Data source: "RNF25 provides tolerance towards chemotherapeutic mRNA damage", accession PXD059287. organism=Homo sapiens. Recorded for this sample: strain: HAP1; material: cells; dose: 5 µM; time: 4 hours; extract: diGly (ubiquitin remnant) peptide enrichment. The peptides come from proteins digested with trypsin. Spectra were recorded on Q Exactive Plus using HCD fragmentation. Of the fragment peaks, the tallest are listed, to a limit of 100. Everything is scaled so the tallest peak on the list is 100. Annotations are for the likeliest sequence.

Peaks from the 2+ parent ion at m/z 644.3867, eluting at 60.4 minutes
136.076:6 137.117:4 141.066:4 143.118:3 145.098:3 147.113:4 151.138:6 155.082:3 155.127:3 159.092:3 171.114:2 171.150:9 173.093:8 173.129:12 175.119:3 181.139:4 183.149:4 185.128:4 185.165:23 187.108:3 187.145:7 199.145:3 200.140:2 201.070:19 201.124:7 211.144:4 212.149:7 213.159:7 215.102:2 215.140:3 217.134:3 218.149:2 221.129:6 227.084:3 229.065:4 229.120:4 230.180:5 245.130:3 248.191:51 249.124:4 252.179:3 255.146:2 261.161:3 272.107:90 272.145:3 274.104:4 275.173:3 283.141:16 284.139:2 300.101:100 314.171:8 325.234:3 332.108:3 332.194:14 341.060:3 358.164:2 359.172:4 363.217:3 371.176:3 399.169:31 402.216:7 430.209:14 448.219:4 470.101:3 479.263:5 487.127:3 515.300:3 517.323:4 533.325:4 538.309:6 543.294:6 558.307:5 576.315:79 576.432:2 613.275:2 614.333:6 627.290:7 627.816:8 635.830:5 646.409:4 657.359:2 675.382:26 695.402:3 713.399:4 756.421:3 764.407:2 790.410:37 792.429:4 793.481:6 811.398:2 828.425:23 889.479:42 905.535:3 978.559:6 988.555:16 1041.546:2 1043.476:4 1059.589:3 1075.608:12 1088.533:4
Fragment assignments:
| m/z | ion |
|---|---|
| 151.138 | y1 +K[+4.0251] |
| 248.191 | y2 +P |
| 363.217 | y3 +D |
| 533.325 | y5 +AV |
| 646.409 | y6 +L |
| 793.481 | y7 +F |
| 978.559 | y9 +GQ |
| 1075.608 | y10 +P |
| 538.309 | y10(2+) |
| 213.159 | b2 +IV |
| 230.180 | y2-H2O |
| 185.165 | a2 |
Suggested sequence: IVPGQFLAVDPK[+4.0251] (85%)
Mods: a SILAC label on K12; Formula: C61H94[2H]4N14O16; Precursor error: +4.0 ppm; Explained intensity: 14%; Protein match: Splicing factor 3B subunit 3 (SF3B3, Q15393); Residues: 115-126; Species: Homo sapiens; Measured neutral mass: 1286.759 Da; Order not fixed by the main ion series: I1-V2, G4-Q5, A8-V9